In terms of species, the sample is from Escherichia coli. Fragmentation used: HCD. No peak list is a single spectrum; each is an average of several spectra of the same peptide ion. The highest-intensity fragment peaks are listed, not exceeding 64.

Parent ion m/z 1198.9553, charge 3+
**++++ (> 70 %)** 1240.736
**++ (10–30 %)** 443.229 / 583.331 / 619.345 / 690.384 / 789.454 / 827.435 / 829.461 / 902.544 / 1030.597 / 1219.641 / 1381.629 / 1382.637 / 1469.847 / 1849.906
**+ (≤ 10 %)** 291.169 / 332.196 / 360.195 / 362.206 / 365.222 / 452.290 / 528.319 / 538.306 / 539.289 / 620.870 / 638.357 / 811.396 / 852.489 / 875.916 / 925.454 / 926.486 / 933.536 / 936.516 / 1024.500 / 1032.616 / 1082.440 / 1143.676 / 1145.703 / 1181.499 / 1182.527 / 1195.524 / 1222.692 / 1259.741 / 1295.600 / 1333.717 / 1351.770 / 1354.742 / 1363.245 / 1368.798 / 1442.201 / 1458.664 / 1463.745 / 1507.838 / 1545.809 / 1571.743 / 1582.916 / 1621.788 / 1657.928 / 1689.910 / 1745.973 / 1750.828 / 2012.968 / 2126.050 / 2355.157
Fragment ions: 291.169 (y3) | 362.206 (y4) | 443.229 (b4) | 452.290 (internal PIQI) | 538.306 (b5-H2O) | 539.289 (b5-NH3) | 619.345 (y7) | 620.870 (y13++) | 690.384 (y8) | 789.454 (y9) | 811.396 (b14++) | 875.916 (b15++) | 902.544 (y10) | 925.454 (b16++) | 1030.597 (y11) | 1143.676 (y12) | 1240.736 (y13) | 1351.770 (y14-NH3) | 1368.798 (y14) | 1463.745 (y27++) | 1469.847 (y15) | 1582.916 (y16) | 1621.788 (b14) | 1750.828 (b15) | 1849.906 (b16) | 2012.968 (b17) | 2126.050 (b18) | 2355.157 (b20)
ID: SLNQIITYDAYHMAEVYLTQPIQIVAGSLAGSK
Match probability: 0.99
Alternatives: none found
Mods: none
Calculated mass: 3593.8440 Da